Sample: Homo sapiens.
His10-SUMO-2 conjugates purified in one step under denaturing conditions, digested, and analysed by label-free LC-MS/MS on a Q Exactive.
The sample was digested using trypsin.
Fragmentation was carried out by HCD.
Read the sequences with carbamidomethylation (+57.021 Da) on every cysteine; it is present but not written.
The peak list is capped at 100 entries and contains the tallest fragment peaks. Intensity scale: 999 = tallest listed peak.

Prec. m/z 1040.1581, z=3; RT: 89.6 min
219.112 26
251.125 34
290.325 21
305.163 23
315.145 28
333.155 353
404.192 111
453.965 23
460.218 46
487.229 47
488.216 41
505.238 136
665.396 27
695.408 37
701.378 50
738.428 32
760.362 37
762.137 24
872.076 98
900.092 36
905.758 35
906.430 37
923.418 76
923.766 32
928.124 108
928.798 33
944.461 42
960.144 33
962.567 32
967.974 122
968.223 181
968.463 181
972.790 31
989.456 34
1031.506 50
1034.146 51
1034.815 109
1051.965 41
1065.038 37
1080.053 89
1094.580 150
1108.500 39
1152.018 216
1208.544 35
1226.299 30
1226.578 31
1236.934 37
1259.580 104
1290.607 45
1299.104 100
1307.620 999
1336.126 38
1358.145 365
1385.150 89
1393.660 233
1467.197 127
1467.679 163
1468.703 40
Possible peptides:
1. NAFATPTISLQESCDYLDRGQPASSFSR, 0.90
Modifications: only the fixed ones; Molecular formula: C133H204N38O47S; Calculated mass: 3117.4462 Da; Mass error: +2.0 ppm; Protein's organism: Homo sapiens
Fragment ions: {"y16++": 923.418, "y18++ +QE": 1051.965, "y19++ +L": 1108.500, "y20++ +S": 1152.018, "y21++ +I": 1208.544, "y23++ +PT": 1307.620, "y24++ +T": 1358.145, "y25++ +A": 1393.660, "y26++ +F": 1467.197, "b3 +NAF": 333.155, "b4 +A": 404.192, "b5 +T": 505.238, "y9-NH3++": 460.218, "y23-NH3++": 1299.104, "y25-NH3++": 1385.150, "b3-H2O": 315.145, "b5-H2O": 487.229, "b5-NH3": 488.216, "b23-H2O++": 1259.580, "a3": 305.163, "p-H2O+++": 1034.146, "int(AF)": 219.112}
Apparently also in the isolation window: VVAQPSLPAVPQQSGGPAQTLPQMPAGPQIR, charge 3, m/z 1040.89; its peaks: b7 695.408, y7 738.428, b10 962.567, y10 1094.580